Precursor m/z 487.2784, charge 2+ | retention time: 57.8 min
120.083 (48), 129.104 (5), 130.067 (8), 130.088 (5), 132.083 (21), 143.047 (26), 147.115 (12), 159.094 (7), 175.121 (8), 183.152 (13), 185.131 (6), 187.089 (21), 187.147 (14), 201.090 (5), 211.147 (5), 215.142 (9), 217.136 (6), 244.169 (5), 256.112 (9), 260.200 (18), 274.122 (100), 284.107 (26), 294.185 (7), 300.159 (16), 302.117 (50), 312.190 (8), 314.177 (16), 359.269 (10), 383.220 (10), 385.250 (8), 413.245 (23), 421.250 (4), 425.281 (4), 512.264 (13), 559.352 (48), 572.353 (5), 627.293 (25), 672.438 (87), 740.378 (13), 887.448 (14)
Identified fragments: 147.115: y1 +K; 260.200: y2 +I; 359.269: y3 +V; 559.352: y5 +AE; 672.438: y6 +L; 302.117: b2 +DW; 129.104: y1-H2O; 130.088: y1-NH3; 421.250: y7-NH3^2; 284.107: b2-H2O; 274.122: a2; 185.131: internal-LA; 201.090: internal-AE; 300.159: internal-AEV; 314.177: internal-LAE; 413.245: internal-LAEV; 159.094: imm. W
First choice: DWLAEVIK - almost certain, 99%
PTMs: none
Monoisotopic mass: 972.5280 Da
Share of listed intensity explained: 60%
Bonds covered: 5 of 7
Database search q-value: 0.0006
Measured neutral mass: 972.542 Da
Order taken from the database: D1-W2, A4-E5
Probable second peptide in the scan: FPITIFLDEAHR/3 at m/z 486.94, with 175.121: y1; 383.220: y3; 512.264: y4; 572.353: b5; 627.293: y5; 740.378: y6; 887.448: y7

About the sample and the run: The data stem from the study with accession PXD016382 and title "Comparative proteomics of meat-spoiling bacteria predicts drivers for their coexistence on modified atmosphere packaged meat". Conditions of this sample: material: bacterial cells; medium: meat simulation medium; time: exponential growth phase. Digest: trypsin. Instrument: Q Exactive HF-X, HCD.